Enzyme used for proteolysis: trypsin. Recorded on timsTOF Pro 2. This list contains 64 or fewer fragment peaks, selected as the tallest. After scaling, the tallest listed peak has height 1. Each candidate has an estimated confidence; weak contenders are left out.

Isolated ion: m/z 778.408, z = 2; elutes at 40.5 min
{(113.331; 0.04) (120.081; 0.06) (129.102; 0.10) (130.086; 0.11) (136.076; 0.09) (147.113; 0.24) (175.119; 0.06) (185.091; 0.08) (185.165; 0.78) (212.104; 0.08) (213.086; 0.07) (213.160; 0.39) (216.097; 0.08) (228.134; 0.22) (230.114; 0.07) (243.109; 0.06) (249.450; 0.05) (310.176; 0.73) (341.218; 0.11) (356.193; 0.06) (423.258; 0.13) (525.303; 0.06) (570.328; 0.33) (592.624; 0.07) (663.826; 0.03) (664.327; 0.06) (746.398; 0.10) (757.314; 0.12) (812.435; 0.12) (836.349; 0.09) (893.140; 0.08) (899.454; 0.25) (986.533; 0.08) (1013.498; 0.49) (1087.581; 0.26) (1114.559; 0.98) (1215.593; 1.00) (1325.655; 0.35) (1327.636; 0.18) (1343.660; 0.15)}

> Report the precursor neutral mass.
(m/z − 1.00728) × 2 = 1554.801 Da.

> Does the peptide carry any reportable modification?
No, none.

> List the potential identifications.
1. LVQTTNSNQFIYK | confident, 99%

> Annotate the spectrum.
120.081	F immonium
129.102	y1-H2O
130.086	y1-NH3
136.076	Y immonium
147.113	y1
185.165	a2
212.104	int. QT-H2O
213.160	b2
216.097	int. TN
228.134	int. VQ
230.114	int. QT
243.109	int. NQ
310.176	y2
341.218	b3
423.258	y3
525.303	b5-H2O
570.328	y4
663.826	y11-NH3²⁺
812.435	y6
899.454	y7
1013.498	y8
1114.559	y9
1215.593	y10
1325.655	y11-H2O
1343.660	y11

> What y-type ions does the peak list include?
y1, y2, y3, y4, y6, y7, y8, y9, y10 and y11.

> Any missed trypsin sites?
None present.

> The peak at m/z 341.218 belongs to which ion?
The ion b3 accounts for m/z 341.218: the first 3 residues (LVQ), charge 1+.

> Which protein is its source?
Uncharacterized protein (GSPATT00037237001, A0CCD5), residues 144 to 156 (other genes whose proteins hold it: 1).